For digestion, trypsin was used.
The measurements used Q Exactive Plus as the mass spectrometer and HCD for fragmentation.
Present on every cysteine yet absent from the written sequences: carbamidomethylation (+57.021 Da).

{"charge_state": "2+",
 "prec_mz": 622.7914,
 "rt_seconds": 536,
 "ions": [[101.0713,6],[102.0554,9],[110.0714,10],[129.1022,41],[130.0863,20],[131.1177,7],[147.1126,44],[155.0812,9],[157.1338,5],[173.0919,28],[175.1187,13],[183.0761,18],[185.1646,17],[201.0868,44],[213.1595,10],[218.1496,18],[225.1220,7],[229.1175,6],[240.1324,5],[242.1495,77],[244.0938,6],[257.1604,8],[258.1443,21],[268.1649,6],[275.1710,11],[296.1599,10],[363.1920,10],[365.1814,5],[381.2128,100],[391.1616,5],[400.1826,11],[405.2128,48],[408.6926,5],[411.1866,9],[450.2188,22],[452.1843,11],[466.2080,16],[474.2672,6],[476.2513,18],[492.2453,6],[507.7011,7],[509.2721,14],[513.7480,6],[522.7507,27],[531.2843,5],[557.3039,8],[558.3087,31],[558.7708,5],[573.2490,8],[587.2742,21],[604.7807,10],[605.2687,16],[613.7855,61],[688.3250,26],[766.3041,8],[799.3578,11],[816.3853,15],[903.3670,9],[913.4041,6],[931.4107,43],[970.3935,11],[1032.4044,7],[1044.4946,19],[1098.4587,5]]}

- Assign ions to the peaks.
  101.0713 [imm. Q]; 102.0554 [a1]; 110.0714 [imm. H]; 129.1022 [y1-H2O]; 130.0863 [y1-NH3]; 147.1126 [y1]; 173.0919 [a2]; 183.0761 [b2-H2O]; 201.0868 [b2]; 229.1175 [int LD]; 244.0938 [int DQ]; 258.1443 [y2-H2O]; 296.1599 [b3-H2O]; 400.1826 [y7-NH3^2]; 408.6926 [y7^2]; 411.1866 [b4-H2O]; 450.2188 [y4]; 466.2080 [y8^2]; 513.7480 [y9-H2O^2]; 522.7507 [y9^2]; 587.2742 [y5]; 613.7855 [precursor-H2O^2]; 688.3250 [y6]; 799.3578 [y7-NH3]; 816.3853 [y7]; 913.4041 [y8-H2O]; 931.4107 [y8]; 1044.4946 [y9]; 1098.4587 [b10]

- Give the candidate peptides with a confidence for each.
  #1 EALDQTHSSEK, 0.99